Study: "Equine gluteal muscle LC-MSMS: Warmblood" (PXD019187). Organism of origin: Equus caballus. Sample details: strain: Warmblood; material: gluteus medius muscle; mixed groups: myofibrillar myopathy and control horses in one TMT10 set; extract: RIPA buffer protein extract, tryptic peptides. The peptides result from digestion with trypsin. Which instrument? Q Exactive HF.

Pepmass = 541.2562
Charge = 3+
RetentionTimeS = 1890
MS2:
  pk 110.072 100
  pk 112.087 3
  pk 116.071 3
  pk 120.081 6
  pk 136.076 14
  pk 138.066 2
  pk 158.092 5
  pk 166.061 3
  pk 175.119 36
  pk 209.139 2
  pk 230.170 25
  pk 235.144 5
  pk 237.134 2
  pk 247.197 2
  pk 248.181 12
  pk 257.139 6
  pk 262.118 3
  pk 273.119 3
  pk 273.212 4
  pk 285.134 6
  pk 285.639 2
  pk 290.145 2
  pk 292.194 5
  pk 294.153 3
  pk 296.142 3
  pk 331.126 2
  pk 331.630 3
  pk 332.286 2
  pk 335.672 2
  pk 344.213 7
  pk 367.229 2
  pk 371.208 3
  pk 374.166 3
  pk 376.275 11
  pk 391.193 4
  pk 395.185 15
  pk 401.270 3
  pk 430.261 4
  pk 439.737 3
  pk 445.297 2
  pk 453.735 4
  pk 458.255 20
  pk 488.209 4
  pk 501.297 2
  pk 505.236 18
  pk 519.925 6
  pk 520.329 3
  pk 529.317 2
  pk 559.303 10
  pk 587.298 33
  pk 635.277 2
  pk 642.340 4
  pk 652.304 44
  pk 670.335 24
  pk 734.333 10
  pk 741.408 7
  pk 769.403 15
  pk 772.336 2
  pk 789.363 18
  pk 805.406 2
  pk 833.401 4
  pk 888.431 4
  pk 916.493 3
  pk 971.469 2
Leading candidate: [+229.1629]-NNEM[+15.9949]VHFNTDR 99%
Modifications: a TMT 6/10/11-plex tag on the N-terminus and oxidation on M4; Chemical formula: C64[13C]4H105N20[15N]O23S; Mass error: -3.1 ppm; Intensity explained: 80%; Cleavages seen: 10 of 10; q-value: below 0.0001; Organism: Equus caballus
Interpreted peaks:
110.072: H immonium
112.087: R-NH3 immonium
120.081: F immonium
158.092: y1-NH3
175.119: y1
209.139: int VH-CO
230.170: cleaved tag
237.134: int VH
257.139: int HF-CO
262.118: int FN
273.119: y2-NH3
285.134: int HF
290.145: y2
331.126: int NTD
344.213: b1
374.166: y3-NH3
391.193: y3
395.185: y6^2
430.261: a2
458.255: b2
488.209: y4-NH3
505.236: y4
519.925: parent-CH4SO^3
559.303: a3
587.298: b3
635.277: y5-NH3
652.304: y5
670.335: b4-CH4SO
734.333: b4
769.403: b5-CH4SO
772.336: y6-NH3
789.363: y6
805.406: a5
833.401: b5
888.431: y7
971.469: y8-CH4SO